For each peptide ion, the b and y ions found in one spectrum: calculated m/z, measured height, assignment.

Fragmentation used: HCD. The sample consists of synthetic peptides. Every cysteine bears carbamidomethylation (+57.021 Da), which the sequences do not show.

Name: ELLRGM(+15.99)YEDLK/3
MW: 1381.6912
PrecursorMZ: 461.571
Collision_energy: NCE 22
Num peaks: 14
147.113 4 y1
243.134 2 b2
260.197 27 y2
334.169 4 y5++
375.224 6 y3
407.686 3 y6++
436.197 6 y7++
504.266 12 y4
514.247 100 y8++
562.258 2 b9++
570.790 63 y9++
627.332 4 y10++
667.330 25 y5
871.387 7 y7

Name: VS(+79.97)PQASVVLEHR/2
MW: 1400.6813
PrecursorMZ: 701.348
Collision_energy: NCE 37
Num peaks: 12
175.119 30 y1
267.074 4 b2
312.178 49 y2
441.220 11 y3
554.305 26 y4
568.315 7 y10++
653.373 46 y5
752.441 35 y6
839.473 96 y7
910.510 100 y8
1038.569 53 y9
1135.622 4 y10

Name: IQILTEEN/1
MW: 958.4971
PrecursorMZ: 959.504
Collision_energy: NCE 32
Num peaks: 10
133.061 5 y1
242.150 100 b2
262.103 7 y2
355.234 55 b3
391.146 2 y3
468.318 5 b4
492.194 5 y4
569.366 3 b5
605.278 3 y5
698.408 2 b6

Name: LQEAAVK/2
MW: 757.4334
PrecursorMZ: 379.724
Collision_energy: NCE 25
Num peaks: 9
147.113 24 y1
242.150 39 b2
246.181 12 y2
317.218 9 y3
323.182 4 y6++
371.193 7 b3
388.255 20 y4
517.298 100 y5
645.357 70 y6

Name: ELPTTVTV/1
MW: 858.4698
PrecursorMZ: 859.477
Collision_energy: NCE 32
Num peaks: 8
219.134 46 y2
243.134 25 b2
419.250 10 y4
441.234 5 b4
542.282 10 b5
617.350 100 y6
641.350 16 b6
742.398 7 b7

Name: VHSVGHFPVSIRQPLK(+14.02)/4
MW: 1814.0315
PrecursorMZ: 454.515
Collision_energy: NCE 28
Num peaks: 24
161.128 6 y1
237.135 13 b2
309.161 15 b6++
324.167 2 b3
351.226 10 y9+++
371.265 2 y3
382.696 4 b7++
400.248 2 y10+++
428.274 6 y7++
445.935 4 y11+++
464.942 7 y12+++
477.808 7 y8++
480.257 5 b5
482.265 2 b13+++
526.335 100 y9++
526.975 18 y14+++
572.662 6 y15+++
599.869 22 y10++
617.315 16 b6
696.909 9 y12++
789.959 2 y14++
855.541 5 y7
954.609 2 y8
1051.662 3 y9

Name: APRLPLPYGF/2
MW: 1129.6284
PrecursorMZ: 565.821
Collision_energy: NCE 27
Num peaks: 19
166.086 14 y1
169.097 1 b2
223.108 25 y2
268.171 1 b5++
324.713 3 b6++
325.198 2 b3
373.240 40 b7++
386.171 4 y3
438.282 5 b4
454.771 11 b8++
483.224 46 y4
483.282 13 b9++
530.303 2 y9++
535.335 2 b5
648.419 100 b6
693.361 2 y6
908.535 26 b8
962.546 1 y8
965.557 11 b9

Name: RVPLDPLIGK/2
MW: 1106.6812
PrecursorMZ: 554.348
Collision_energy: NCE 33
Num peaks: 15
147.113 9 y1
204.134 41 y2
256.177 3 b2
291.174 1 b5++
317.218 21 y3
339.700 14 b6++
430.302 2 y4
466.314 3 b4
527.355 30 y5
581.341 100 b5
678.393 10 b6
791.477 36 b7
852.519 2 y8
904.561 12 b8
961.583 4 b9

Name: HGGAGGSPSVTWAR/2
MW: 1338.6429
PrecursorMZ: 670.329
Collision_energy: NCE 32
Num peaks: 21
175.119 16 y1
195.088 100 b2
246.156 3 y2
252.109 22 b3
323.146 31 b4
380.168 9 b5
408.722 3 y7++
432.235 6 y3
437.189 6 b6
524.221 16 b7
533.283 9 y4
719.383 3 y6
807.374 3 b10
816.436 41 y7
903.468 9 y8
908.422 6 b11
960.490 12 y9
1017.511 38 y10
1088.548 19 y11
1145.570 62 y12
1202.591 91 y13

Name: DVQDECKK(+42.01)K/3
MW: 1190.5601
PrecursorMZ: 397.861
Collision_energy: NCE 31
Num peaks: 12
147.113 62 y1
215.103 20 b2
303.176 65 y4++
317.218 100 y2
367.697 11 y5++
425.210 60 y6++
445.313 42 y3
489.240 52 y7++
538.774 56 y8++
605.344 52 y4
734.387 37 y5
849.413 52 y6

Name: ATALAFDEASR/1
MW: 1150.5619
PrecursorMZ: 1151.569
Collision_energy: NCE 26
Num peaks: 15
175.119 15 y1
262.151 2 y2
333.188 23 y3
357.213 3 b4
428.250 7 b5
462.231 100 y4
575.319 4 b6
577.258 5 y5
690.346 3 b7
795.363 5 y7
819.388 6 b8
890.425 6 b9
908.447 3 y8
977.457 3 b10
979.484 3 y9

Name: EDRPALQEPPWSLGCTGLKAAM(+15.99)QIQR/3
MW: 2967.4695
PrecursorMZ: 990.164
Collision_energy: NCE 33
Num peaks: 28
175.119 24 y1
303.178 8 y2
401.178 15 b3
416.262 7 y3
470.230 9 b8++
481.266 6 y8++
544.320 8 y4
566.319 6 y10++
567.283 6 b10++
569.268 6 b5
660.323 7 b11++
682.352 15 b6
703.839 4 b12++
725.369 5 y13++
760.381 4 b13++
762.393 11 y6
810.410 24 b7
833.430 20 y7
939.453 100 b8
961.525 11 y8
1015.519 7 y18++
1036.506 9 b9
1131.630 8 y10
1232.678 8 y11
1319.638 10 b11
1406.670 8 b12
1449.730 6 y13
1576.775 5 b14

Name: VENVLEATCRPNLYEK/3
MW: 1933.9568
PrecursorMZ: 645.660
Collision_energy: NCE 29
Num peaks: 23
147.113 13 y1
229.118 50 b2
276.155 10 y2
343.161 40 b3
439.219 10 y3
442.230 8 b4
540.269 3 y8++
552.303 2 y4
555.314 2 b5
590.793 8 y9++
626.311 24 y10++
690.832 45 y11++
747.375 100 y12++
748.880 1 b13++
763.398 6 y6
796.909 26 y13++
853.930 87 y14++
918.451 28 y15++
1079.530 3 y8
1180.578 4 y9
1251.615 6 y10
1380.658 6 y11
1493.742 4 y12